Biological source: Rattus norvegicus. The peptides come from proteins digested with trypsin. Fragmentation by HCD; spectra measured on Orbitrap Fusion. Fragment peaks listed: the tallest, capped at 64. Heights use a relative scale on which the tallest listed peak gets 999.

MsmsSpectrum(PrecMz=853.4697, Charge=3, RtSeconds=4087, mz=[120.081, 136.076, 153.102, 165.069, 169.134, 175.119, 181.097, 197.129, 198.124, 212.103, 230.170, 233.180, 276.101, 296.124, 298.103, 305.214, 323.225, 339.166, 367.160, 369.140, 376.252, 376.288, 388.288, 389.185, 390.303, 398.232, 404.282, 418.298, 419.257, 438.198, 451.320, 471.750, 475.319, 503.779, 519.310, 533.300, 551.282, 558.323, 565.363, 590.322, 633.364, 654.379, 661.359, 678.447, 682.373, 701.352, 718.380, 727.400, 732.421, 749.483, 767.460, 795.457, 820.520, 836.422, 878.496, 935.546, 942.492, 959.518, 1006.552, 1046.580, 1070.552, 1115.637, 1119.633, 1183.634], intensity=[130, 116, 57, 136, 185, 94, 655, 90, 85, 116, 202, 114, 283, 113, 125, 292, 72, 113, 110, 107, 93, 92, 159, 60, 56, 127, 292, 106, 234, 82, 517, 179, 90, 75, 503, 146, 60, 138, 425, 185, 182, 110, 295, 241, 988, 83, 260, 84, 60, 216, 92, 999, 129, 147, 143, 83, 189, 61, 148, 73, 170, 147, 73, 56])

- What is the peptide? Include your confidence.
  #1 [+304.2071]-VDYIM[+15.9949]QLPVPM[+15.9949]DAALNK[+304.2071], probability 99%

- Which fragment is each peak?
  136.076: Y immonium; 169.134: PV-CO internal; 197.129: PV internal; 276.101: M[+15.9949]Q internal; 305.214: intact tag; 376.288: a1; 389.185: IM[+15.9949]Q internal; 404.282: b1; 451.320: y1; 519.310: b2; 558.323: y8-CH4SO^2; 565.363: y2; 590.322: y8^2; 654.379: a3; 678.447: y3; 682.373: b3; 749.483: y4; 767.460: a4; 795.457: b4; 820.520: y5; 878.496: b5-CH4SO; 935.546: y6; 942.492: b5; 1006.552: b6-CH4SO; 1070.552: b6; 1115.637: y8-CH4SO; 1119.633: b7-CH4SO; 1183.634: b7

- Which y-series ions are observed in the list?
  y1, y2, y3, y4, y5, y6 and y8.